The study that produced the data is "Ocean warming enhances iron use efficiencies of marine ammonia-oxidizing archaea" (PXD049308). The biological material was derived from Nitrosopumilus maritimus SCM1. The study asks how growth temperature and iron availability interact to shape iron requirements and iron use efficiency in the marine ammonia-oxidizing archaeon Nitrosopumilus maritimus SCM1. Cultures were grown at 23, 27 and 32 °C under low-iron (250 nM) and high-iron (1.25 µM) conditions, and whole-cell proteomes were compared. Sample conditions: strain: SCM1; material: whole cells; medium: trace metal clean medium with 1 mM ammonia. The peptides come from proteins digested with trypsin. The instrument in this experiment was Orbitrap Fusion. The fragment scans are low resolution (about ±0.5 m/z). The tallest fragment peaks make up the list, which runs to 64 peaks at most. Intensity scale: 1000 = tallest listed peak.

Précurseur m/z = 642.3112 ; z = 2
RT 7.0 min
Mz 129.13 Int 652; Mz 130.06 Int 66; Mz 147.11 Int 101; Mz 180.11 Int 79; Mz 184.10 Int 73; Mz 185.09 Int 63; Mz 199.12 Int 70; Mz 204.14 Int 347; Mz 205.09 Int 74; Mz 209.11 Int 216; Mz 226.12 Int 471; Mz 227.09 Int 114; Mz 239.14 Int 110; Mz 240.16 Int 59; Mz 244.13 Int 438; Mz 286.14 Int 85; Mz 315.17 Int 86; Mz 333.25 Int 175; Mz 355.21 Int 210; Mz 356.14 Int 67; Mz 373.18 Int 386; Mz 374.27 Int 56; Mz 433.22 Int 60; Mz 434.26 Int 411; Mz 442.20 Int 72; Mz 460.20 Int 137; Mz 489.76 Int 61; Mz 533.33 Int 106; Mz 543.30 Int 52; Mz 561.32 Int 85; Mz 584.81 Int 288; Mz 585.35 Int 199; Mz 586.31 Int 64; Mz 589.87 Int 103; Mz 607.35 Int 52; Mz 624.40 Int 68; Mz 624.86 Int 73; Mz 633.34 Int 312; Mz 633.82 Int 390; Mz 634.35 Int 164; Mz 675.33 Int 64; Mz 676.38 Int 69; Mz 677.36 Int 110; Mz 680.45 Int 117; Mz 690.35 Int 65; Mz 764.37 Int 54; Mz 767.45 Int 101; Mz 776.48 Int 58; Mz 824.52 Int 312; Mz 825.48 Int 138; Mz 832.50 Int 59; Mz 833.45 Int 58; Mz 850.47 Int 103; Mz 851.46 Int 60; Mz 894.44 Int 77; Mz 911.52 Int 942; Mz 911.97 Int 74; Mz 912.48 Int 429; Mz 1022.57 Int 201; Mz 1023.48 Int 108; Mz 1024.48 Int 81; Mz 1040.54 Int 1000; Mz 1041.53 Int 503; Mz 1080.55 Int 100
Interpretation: DKESGSFVTEGK
Confidence in the match: 99%
Could also be: nothing close
Formula: C54H86N14O22 | Calculated mass: 1282.6041 Da | Intensity explained: 69% | Taxon: Nitrosopumilus maritimus | Measured neutral mass: 1282.608 Da
Labelled peaks:
147.11,y1
204.14,y2
333.25,y3
434.26,y4
533.33,y5
680.45,y6
767.45,y7
824.52,y8
911.52,y9
1040.54,y10
584.81,y11(2+)
244.13,b2
373.18,b3
460.20,b4
850.47,b8
1080.55,b10
129.13,y1-H2O
315.17,y3-H2O
894.44,y9-NH3
1022.57,y10-H2O
226.12,b2-H2O
355.21,b3-H2O
442.20,b4-H2O
832.50,b8-H2O
633.34,precursor-H2O(2+)
374.27,b3 13C
825.48,y8 13C
851.46,b8 13C
1041.53,y10 13C